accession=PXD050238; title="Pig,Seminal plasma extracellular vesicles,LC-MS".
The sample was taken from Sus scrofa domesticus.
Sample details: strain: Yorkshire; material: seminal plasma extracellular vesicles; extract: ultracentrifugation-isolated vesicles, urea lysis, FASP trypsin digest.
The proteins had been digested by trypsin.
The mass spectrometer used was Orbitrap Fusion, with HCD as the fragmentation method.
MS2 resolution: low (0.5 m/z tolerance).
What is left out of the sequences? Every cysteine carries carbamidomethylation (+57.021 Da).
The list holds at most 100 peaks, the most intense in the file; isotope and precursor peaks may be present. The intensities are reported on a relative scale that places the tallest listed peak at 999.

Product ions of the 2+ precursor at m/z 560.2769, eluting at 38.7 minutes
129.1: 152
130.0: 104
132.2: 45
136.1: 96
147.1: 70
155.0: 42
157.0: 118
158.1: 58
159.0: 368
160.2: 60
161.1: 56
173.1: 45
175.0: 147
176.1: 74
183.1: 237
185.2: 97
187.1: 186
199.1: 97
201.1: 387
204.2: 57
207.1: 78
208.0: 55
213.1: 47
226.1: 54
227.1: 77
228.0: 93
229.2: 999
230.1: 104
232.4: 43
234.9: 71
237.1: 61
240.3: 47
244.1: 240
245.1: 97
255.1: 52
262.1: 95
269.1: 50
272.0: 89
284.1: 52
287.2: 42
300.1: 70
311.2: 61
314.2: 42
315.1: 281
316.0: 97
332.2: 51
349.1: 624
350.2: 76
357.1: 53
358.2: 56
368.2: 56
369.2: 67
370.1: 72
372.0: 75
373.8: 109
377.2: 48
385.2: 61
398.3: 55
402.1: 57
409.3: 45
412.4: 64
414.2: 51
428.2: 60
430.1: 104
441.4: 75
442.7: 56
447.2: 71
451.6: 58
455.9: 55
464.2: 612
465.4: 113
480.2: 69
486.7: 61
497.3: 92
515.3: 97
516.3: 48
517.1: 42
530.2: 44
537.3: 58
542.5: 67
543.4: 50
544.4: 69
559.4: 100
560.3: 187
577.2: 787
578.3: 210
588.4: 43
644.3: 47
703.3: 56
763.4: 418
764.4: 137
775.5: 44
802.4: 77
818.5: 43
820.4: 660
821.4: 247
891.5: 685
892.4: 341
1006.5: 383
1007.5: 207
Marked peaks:
ion	m/z
immonium W	159.0
y1	175.0
a2	201.1
b2	229.2
y2-H2O	244.1
y2	262.1
b3	300.1
y3-NH3	332.2
y3	349.1
y3 isotope	350.2
b4	357.1
y4-NH3	447.2
y4	464.2
y4 isotope	465.4
a5	515.3
y5	577.2
y5 isotope	578.3
y6	763.4
y6 isotope	764.4
y7-H2O	802.4
y7	820.4
y7 isotope	821.4
y8	891.5
y8 isotope	892.4
y9	1006.5
y9 isotope	1007.5
Match: LN(deam)AGWLDSSR
Estimated confidence: firm, 99%
Close rivals: none close
Formula: C48H74N14O17 | Backbone bonds with an ion: 9 of 9 | Precursor neutral mass: 1118.539 Da